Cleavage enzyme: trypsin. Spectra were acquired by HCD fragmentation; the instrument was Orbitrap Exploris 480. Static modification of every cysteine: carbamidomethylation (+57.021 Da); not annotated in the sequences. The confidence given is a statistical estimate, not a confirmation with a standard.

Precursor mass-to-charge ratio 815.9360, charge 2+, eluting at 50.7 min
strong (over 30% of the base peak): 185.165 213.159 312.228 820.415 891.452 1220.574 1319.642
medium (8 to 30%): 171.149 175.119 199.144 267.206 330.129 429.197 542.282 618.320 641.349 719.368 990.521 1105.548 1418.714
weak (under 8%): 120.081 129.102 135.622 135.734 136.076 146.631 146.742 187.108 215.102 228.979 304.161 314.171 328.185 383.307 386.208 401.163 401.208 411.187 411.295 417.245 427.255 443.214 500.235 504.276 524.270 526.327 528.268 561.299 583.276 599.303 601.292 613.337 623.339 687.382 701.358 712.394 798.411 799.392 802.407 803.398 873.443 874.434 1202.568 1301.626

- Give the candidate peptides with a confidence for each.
  VLVVDDVATTGGSLER
Reliability: confident

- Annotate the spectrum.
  [(213.159, "b2+"), (891.452, "y9+"), (1220.574, "y12+"), (185.165, "a2+"), (1319.642, "y13+"), (312.228, "b3+"), (820.415, "y8+"), (1105.548, "y11+"), (990.521, "y10+"), (1418.714, "y14+"), (175.119, "y1+"), (719.368, "y7+"), (618.320, "y6+"), (429.197, "internal VVDD"), (171.149, "internal VV-CO"), (330.129, "internal VDD"), (199.144, "internal VV"), (641.349, "b6+"), (314.171, "internal VVD"), (561.299, "y5+"), (1202.568, "y12-H2O+"), (873.443, "y9-H2O+"), (1301.626, "y13-H2O+"), (427.255, "internal LVVD"), (411.295, "b4+"), (215.102, "internal VD"), (623.339, "b6-H2O+"), (526.327, "b5+"), (187.108, "internal VD-CO"), (504.276, "y4+"), (417.245, "y3+"), (304.161, "y2+"), (701.358, "y7-H2O+"), (802.407, "y8-H2O+"), (601.292, "y6-NH3+")]

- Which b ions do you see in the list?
  b2, b3, b4, b5 and b6.